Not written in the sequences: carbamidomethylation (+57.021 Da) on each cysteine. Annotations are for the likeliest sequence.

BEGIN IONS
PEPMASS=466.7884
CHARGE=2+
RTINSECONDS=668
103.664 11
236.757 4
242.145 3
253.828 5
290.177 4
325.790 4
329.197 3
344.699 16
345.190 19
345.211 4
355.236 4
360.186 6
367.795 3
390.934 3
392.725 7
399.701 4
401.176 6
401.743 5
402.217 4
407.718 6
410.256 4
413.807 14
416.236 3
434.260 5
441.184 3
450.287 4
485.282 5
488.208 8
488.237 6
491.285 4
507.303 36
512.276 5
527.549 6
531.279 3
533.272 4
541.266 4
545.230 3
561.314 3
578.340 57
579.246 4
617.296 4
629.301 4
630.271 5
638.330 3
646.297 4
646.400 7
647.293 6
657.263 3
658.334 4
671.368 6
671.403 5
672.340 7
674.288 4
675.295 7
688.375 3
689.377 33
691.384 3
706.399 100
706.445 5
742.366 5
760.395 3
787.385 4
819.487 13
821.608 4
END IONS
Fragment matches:
y3 450.287
y4 507.303
y5 578.340
y6 706.399
y7 819.487
b3 355.236
y5-NH3 561.314
y6-NH3 689.377
y6-NH3++ 345.190
Proposed peptide: ILQAGFKR
Probability correct: 99%
Modifications: none; Calculated mass: 931.5603 Da; Intensity explained: 49%; Bonds covered: 5 of 7; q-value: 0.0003; Measured neutral mass: 931.562 Da; Stretches of unproven order: F6-R8

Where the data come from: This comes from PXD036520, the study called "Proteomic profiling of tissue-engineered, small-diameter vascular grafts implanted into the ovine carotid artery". The specimen is from Ovis aries. Protease: trypsin. Measured on timsTOF Pro.